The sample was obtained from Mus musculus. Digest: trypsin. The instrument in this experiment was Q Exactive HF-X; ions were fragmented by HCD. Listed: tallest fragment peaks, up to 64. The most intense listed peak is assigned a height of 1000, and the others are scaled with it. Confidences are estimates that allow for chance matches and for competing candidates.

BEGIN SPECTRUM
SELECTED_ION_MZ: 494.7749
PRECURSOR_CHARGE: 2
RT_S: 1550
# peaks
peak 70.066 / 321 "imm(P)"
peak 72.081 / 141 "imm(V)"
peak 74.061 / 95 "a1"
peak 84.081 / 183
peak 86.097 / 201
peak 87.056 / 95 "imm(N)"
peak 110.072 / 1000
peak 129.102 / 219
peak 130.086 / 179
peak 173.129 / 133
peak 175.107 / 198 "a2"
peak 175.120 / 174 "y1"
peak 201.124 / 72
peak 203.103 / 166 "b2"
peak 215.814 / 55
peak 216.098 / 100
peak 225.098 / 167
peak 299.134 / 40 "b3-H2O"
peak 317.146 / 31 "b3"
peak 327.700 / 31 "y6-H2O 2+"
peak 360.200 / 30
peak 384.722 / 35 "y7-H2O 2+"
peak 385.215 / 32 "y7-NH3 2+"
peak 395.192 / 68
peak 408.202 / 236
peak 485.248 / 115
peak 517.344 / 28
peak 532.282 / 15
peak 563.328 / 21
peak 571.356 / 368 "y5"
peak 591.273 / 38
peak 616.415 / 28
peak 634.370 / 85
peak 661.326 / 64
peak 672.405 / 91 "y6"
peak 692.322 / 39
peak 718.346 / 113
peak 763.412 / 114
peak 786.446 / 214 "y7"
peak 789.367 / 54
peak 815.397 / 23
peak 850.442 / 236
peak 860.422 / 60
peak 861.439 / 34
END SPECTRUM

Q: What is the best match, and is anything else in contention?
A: TTNTPTVVR (0.99)

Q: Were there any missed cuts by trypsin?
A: There are none.

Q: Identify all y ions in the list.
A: y1, y5, y6 and y7.

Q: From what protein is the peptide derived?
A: Host cell factor 1 (Hcfc1, Q61191), residues 1138 to 1146.